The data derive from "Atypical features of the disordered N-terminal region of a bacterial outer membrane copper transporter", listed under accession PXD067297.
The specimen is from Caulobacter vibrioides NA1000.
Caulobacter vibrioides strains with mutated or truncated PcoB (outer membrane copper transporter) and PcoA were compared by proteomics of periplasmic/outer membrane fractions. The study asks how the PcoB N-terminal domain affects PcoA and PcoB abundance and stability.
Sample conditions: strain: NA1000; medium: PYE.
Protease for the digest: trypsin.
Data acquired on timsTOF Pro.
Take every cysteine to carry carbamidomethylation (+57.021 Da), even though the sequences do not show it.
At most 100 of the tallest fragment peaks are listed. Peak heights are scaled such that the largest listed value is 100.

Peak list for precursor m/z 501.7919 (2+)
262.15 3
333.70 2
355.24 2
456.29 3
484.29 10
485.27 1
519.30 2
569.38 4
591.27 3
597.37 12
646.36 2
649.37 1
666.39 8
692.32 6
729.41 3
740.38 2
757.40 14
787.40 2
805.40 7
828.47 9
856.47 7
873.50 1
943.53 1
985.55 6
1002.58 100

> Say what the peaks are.
- 355.24: b3
- 456.29: a4
- 484.29: b4
- 519.30: y4
- 569.38: a5
- 597.37: b5
- 729.41: a6
- 740.38: b6-NH3
- 757.40: b6
- 828.47: a7
- 856.47: b7
- 1002.58: prec

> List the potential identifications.
RVVELCVK
P(correct): 99%